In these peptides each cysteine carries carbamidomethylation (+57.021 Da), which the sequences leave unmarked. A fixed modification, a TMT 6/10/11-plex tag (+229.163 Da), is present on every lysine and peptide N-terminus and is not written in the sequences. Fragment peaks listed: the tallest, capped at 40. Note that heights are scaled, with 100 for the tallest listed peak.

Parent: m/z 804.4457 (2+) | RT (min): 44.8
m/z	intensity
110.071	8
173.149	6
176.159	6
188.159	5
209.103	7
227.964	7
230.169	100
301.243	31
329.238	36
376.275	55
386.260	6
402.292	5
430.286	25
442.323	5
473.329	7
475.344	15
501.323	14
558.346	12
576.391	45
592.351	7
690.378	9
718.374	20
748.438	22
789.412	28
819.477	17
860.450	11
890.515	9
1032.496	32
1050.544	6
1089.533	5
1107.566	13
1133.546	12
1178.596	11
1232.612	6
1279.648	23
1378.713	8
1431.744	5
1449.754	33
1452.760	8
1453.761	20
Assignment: VTAGCAAGDTVK (prob. 0.99)
PTMs: only the fixed ones | Precursor error: +0.9 ppm | Matched intensity: 80% | Bond coverage: 10 of 11 | Protein match: Cytosol aminopeptidase (S-Lap3, Q961W5) | Position in protein: 33-44 | Taxon: Drosophila melanogaster | Order not fixed by the main ion series: G8-D9
What each peak is: tag ion (230.169) | y1 (376.275) | y3 (576.391) | b1 (329.238) | b9 (1032.496) | a1 (301.243) | b6 (789.412) | b2 (430.286) | y11 (1279.648) | y5 (748.438) | b5 (718.374) | y6 (819.477) | y2 (475.344) | b3 (501.323) | y9 (1107.566) | b4 (558.346) | b10 (1133.546) | b7 (860.450) | y10 (1178.596) | a5 (690.378) | y7 (890.515) | a3 (473.329) | y8 (1050.544) | b11 (1232.612) | a2 (402.292)

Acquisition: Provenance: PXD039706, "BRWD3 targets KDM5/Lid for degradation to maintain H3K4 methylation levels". The biological material was derived from Drosophila melanogaster. Sample details: material: embryos; time: 18-24 h after egg laying; extract: anti-HA immunoprecipitation; mixed conditions: BRWD3-HA IP and Oregon-R control IP, 3 replicates each. Proteolytic enzyme: trypsin. Measured on Orbitrap Fusion (HCD).